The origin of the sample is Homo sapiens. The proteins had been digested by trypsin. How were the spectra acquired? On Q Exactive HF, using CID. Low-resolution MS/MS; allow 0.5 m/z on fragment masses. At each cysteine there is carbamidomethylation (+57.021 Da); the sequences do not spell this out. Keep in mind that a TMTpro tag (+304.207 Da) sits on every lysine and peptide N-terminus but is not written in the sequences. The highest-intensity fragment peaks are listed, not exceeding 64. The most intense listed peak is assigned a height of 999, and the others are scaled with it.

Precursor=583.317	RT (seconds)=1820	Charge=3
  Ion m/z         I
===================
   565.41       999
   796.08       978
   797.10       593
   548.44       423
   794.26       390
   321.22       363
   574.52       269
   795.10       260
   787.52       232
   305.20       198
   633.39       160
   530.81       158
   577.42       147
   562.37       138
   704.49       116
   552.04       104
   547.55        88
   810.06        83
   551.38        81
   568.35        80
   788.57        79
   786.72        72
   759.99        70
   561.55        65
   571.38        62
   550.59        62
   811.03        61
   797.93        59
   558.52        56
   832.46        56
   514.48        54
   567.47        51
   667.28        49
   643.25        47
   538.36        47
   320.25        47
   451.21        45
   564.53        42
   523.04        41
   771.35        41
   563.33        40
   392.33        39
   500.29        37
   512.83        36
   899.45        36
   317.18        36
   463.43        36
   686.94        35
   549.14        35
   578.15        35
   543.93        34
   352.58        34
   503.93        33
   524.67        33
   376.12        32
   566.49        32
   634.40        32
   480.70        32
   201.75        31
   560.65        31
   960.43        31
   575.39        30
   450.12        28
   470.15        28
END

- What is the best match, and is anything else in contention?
  ASVAAQQQEEARR (99%)

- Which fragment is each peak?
  b2: 463.43
b3: 562.37
b3 iso1: 563.33
p-H2O(3+): 577.42
b4: 633.39
b4 iso1: 634.40
y12(2+): 686.94
b5: 704.49
b12(2+): 787.52
b6: 832.46

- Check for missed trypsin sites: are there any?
  The peptide has 1, after R12.

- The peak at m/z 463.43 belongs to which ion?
  The identity of the m/z 463.43 peak is b2: the first 2 residues (AS), charge 1+.

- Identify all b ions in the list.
  b2, b3, b4, b5, b6 and b12.